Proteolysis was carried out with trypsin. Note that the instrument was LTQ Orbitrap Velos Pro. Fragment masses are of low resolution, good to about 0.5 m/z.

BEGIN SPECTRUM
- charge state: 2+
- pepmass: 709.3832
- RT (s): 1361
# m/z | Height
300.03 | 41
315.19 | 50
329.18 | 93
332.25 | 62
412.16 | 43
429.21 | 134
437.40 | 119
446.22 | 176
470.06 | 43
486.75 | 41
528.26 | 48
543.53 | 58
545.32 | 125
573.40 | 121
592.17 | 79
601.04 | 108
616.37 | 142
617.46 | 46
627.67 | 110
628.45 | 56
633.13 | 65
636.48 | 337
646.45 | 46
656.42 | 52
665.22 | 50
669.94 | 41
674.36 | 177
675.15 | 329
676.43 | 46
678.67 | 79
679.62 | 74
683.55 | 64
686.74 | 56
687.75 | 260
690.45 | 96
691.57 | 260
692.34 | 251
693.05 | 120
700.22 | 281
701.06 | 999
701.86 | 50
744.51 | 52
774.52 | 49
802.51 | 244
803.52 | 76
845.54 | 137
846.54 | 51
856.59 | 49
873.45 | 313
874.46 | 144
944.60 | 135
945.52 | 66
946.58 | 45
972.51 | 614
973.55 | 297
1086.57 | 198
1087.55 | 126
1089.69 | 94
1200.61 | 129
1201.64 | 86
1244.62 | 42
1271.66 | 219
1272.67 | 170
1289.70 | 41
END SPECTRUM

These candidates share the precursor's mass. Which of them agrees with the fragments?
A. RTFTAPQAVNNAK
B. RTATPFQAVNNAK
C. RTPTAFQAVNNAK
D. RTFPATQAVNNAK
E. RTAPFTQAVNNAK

Select E (RTAPFTQAVNNAK). Match counts for b and y ions: 17 for A, 19 for B, 17 for C, 19 for D and 21 for E.

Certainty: 99%
Assignments:
mz,ion
315.19,y(3)-NH3+
329.18,b(3)+
332.25,y(3)+
429.21,y(4)-NH3+
437.40,b(8)++
446.22,y(4)+
528.26,y(5)-NH3+
573.40,b(5)+
601.04,b(11)++
616.37,y(6)+
617.46,y(6)+ 13C
636.48,b(12)++
646.45,a(6)+
656.42,b(6)-H2O+
674.36,b(6)+
700.22,prec-H2O++
744.51,y(7)+
774.52,a(7)+
802.51,b(7)+
803.52,b(7)+ 13C
845.54,y(8)+
846.54,y(8)+ 13C
873.45,b(8)+
874.46,b(8)+ 13C
972.51,b(9)+
973.55,b(9)+ 13C
1086.57,b(10)+
1087.55,b(10)+ 13C
1089.69,y(10)+
1200.61,b(11)+
1201.64,b(11)+ 13C
1244.62,y(12)-NH3+
1271.66,b(12)+
1272.67,b(12)+ 13C